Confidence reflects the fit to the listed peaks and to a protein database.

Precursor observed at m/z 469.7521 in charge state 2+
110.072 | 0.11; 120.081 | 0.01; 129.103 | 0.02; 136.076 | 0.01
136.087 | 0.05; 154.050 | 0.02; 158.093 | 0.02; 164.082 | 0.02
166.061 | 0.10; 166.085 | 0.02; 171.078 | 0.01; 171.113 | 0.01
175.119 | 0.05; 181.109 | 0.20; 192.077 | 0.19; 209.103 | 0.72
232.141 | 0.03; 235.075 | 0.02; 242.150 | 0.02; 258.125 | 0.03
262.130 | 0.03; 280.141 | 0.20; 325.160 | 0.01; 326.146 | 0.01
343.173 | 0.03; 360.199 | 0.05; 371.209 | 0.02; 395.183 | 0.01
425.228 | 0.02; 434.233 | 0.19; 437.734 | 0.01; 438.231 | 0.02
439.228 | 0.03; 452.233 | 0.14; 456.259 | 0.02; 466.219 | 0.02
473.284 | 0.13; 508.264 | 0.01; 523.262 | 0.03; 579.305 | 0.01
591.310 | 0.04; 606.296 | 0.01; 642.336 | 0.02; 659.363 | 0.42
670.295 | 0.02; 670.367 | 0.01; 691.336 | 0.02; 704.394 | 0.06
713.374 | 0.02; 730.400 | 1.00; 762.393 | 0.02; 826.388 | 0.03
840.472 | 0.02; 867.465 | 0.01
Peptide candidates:
1. AHAWLQGR, probability 99%
Mods: none | Molecular formula: C42H63N15O10 | Calculated mass: 937.4882 Da | Precursor mass error: +1.5 ppm | Protein: MoxR-related protein (VC_A0175, Q9KMZ1) | Position in protein: 264-271 | Protein's organism: Vibrio cholerae | Neutral mass: 937.490 Da
Marked peaks:
* 730.400 = y6
* 209.103 = b2
* 659.363 = y5
* 181.109 = a2
* 280.141 = b3
* 434.233 = y7++
* 473.284 = y4
* 110.072 = imm(H)
* 175.119 = y1
* 360.199 = y3
* 258.125 = internal AW
* 262.130 = b3-H2O
* 343.173 = y3-NH3
* 232.141 = y2
* 713.374 = y6-NH3
* 456.259 = y4-NH3
* 642.336 = y5-NH3
* 158.093 = y1-NH3
* 242.150 = internal LQ
* 466.219 = b4
* 371.209 = internal AWL
* 579.305 = b5
* 867.465 = y7
* 508.264 = internal HAWL
* 395.183 = internal HAW

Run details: The sample analysed here came from Vibrio cholerae O1 biovar El Tor str. N16961. enzyme=trypsin. Run on Orbitrap Fusion Lumos.